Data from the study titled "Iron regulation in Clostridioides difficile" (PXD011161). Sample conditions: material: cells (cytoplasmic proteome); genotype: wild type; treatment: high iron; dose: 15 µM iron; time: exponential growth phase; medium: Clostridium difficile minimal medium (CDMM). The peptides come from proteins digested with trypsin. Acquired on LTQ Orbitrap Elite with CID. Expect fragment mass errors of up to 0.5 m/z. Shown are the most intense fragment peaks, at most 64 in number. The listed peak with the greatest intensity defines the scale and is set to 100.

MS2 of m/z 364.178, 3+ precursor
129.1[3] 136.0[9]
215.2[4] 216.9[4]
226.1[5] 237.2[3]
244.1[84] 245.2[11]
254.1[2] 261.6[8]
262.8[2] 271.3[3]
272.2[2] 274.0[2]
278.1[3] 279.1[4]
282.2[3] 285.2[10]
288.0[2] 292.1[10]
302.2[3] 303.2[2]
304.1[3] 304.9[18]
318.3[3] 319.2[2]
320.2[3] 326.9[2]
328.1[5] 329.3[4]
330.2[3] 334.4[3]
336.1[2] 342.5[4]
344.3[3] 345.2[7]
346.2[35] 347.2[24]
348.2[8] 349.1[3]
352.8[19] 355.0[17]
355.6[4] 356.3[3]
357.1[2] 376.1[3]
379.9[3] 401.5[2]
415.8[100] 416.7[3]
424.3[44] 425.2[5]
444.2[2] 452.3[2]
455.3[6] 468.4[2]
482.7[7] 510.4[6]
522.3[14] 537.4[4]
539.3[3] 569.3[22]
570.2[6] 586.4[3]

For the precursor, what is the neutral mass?
The neutral mass is 1089.512 Da, from (m/z − 1.00728) × 3.

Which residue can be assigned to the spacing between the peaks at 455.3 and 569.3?
Delta = 114.0; match: asparagine (N) (residue mass 114.0).

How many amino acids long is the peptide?
It has 8 residues.

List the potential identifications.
{"KYYNYDPK": "85%"}

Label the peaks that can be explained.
{"imm Y": 136.0, "y2": 244.1, "b4^2": 285.2, "b2": 292.1, "b6^2": 424.3, "b3": 455.3, "y4": 522.3, "b4": 569.3, "b4 isotope": 570.2}